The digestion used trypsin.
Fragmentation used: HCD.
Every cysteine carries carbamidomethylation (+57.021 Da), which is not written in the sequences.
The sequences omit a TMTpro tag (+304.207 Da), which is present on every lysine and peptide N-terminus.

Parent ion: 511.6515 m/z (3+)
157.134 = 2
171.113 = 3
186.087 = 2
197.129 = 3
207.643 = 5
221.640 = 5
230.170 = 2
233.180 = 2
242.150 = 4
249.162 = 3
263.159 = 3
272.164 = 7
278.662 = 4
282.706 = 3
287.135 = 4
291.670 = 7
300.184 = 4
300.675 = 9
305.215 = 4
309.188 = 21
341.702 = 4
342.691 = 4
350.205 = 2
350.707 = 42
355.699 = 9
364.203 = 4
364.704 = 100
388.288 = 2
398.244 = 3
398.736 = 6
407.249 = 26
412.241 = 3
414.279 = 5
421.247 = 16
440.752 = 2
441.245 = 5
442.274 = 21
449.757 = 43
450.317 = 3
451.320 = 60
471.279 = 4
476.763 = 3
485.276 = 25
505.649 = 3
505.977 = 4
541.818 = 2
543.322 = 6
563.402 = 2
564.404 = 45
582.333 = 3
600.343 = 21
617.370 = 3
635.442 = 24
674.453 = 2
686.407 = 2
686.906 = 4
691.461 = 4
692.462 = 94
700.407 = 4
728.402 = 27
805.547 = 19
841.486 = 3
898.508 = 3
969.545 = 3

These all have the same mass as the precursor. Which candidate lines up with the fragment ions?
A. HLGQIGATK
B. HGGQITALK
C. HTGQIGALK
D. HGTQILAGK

It's C: HTGQIGALK. Matches (b and y ions) = 4 for A, 13 for B, 21 for C and 12 for D.

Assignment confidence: 99%
Peak labels:
mz,ion
171.113,internal IG
186.087,internal GQ
221.640,b1++
242.150,internal QI
263.159,b2-H2O++
272.164,b2++
282.706,y2++
287.135,internal TGQ
291.670,b3-H2O++
300.675,b3++
305.215,intact tag
355.699,b4-H2O++
364.704,b4++
412.241,b5-H2O++
414.279,a1
421.247,b5++
440.752,b6-H2O++
441.245,b6-NH3++
442.274,b1
449.757,b6++
451.320,y1
476.763,b7-NH3++
485.276,b7++
505.649,p-H2O+++
505.977,p-NH3+++
541.818,b8++
543.322,b2
564.404,y2
582.333,b3-H2O
600.343,b3
635.442,y3
674.453,y4-H2O
692.462,y4
700.407,a4
728.402,b4
805.547,y5
841.486,b5
898.508,b6
969.545,b7